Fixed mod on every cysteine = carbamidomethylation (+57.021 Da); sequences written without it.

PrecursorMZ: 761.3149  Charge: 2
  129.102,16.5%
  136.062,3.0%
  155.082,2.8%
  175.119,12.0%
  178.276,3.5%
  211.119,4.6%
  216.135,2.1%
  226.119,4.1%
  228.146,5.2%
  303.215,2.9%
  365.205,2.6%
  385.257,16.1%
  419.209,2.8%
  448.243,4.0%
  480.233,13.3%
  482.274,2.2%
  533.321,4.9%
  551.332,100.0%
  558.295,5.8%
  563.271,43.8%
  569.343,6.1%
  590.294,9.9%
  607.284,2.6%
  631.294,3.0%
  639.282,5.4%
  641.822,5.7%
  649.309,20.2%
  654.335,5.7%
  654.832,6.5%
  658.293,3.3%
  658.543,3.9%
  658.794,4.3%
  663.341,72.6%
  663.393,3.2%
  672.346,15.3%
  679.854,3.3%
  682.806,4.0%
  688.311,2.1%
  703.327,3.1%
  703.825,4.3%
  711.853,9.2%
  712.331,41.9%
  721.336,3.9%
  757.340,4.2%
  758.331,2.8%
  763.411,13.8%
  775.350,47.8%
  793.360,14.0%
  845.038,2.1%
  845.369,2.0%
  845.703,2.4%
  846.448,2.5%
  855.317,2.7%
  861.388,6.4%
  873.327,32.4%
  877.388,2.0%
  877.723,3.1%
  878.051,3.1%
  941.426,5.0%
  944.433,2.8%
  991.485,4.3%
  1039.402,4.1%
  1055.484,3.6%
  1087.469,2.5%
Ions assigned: {"y1": 175.12, "y3": 385.26, "y5": 649.31, "y7": 861.39, "b2": 228.15, "b3": 365.21, "b4": 480.23, "b7": 873.33, "y5-H3PO4": 551.33, "y5-H2O": 631.29, "y7-H3PO4": 763.41, "y8-H3PO4": 944.43, "b2-NH3": 211.12, "b5-H3PO4": 563.27, "b7-H3PO4": 775.35, "b7-H2O": 855.32, "b9-H3PO4": 1039.40, "parent-H3PO4 2+": 712.33}
Assignment: ARHDT[Phospho]PDPS[Phospho]PLR
P(correct): 0.99
Molecular formula: C57H94N20O25P2
Calculated monoisotopic mass: 1520.6174 Da
Mass error: -1.4 ppm
Explained intensity: 57%
Cleavages seen: 7 of 11
Precursor neutral mass: 1520.615 Da
Residues the ladder does not order: A1-R2, P6-D7, P8-S9, P10-L11

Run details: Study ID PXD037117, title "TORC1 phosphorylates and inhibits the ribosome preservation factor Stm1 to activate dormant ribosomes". Organisms in this study: Saccharomyces cerevisiae and Homo sapiens. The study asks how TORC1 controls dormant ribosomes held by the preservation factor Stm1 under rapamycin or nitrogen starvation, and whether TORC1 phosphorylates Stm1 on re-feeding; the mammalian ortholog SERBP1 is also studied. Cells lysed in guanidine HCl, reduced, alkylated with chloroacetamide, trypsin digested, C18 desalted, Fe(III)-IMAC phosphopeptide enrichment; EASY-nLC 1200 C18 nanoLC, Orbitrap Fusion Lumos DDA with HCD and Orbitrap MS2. Experimental condition: extract: phosphopeptides (Fe(III)-IMAC enrichment). Instrument for these spectra: Orbitrap Fusion Lumos.